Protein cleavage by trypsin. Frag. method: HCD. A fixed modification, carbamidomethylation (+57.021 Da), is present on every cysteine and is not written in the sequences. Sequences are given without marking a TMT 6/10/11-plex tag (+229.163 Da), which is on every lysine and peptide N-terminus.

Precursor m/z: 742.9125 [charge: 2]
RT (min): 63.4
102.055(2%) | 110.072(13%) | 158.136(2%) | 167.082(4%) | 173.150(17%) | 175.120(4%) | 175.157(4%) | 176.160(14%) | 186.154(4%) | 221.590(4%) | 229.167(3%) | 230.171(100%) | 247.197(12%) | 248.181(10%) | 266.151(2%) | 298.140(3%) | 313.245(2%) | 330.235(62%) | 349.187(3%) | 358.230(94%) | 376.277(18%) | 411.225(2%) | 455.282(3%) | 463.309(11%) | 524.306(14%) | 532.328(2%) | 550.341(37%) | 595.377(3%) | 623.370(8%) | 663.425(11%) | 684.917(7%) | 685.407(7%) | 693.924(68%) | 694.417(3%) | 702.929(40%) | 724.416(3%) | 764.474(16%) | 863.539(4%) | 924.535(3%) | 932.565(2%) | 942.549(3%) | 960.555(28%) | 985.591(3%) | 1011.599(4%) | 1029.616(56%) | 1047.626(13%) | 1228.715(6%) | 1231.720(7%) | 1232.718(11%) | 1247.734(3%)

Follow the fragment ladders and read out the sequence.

Precursor m/z = 742.9125, charge = 2+, neutral mass = 1483.810 Da.

The y series is read from the C-terminus and starts from water plus a proton (19.018):
y1 376.277: +357.259 = K(+229.16)
y2 463.309: +87.032 = S
y3 550.341: +87.032 = S
y4 663.425: +113.084 = L/I
y5 764.474: +101.049 = T
y6 863.539: +99.065 = V
Delta (MH+ - last y): 621.28 = unidentified residues

The b series is read from the N-terminus and starts from a proton (1.007):
b1 358.230: +357.223 = Q with the terminal +229.16
b2 455.282: +97.052 = P

From b 455.282, y 863.539 and the neutral mass: 167.00 = S(+79.97)

Matched to QPS[Phospho]VTISSK, 1483.805 Da calc. The steps do not tell L from I, so the letters chosen there are not shown by the ladders.

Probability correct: 0.99
Matched peaks:
230.171,whole tag
358.230,b1
693.924,precursor-H3PO4^2
330.235,a1
1029.616,y8-H3PO4
550.341,y3
376.277,y1
764.474,y5
524.306,b3-H3PO4
463.309,y2
663.425,y4
623.370,b4-H3PO4
863.539,y6
924.535,b7-H3PO4
455.282,b2
724.416,b5-H3PO4
932.565,y7-H3PO4
532.328,y3-H2O